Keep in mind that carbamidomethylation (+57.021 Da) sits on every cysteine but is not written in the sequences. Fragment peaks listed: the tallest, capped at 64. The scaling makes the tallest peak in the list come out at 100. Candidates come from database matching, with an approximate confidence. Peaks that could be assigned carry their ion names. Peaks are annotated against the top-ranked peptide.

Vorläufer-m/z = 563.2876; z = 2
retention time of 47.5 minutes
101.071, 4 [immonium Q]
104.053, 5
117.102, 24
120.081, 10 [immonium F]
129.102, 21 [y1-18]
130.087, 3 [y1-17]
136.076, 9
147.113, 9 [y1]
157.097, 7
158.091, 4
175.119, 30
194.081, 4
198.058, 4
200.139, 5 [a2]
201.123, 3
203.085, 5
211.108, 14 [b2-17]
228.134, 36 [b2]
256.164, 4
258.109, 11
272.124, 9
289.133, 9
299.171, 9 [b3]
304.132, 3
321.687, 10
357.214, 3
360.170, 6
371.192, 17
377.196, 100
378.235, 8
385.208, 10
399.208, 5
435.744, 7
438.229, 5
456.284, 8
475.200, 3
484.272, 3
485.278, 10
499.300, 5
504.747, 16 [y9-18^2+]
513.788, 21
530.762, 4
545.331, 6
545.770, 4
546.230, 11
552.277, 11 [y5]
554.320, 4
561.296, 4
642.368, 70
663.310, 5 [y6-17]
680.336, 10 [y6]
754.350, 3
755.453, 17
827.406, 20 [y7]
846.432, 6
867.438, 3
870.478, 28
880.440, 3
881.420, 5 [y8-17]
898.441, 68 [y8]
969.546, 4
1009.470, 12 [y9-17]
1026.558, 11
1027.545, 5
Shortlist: {"VQAFQNGSFK": "99%"}
Monoisotopic mass: 1124.5615 Da | Precursor error: -0.7 ppm | Bonds covered: 5 of 9 | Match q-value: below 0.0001 | Observed mass: 1124.561 Da | Residues the ladder does not order: V1-Q2, N6-F9

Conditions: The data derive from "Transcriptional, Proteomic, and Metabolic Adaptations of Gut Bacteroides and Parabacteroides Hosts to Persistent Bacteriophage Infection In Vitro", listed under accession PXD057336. Digestion of the proteins employed trypsin. MS instrument: Orbitrap Exploris 480 | fragmentation: HCD.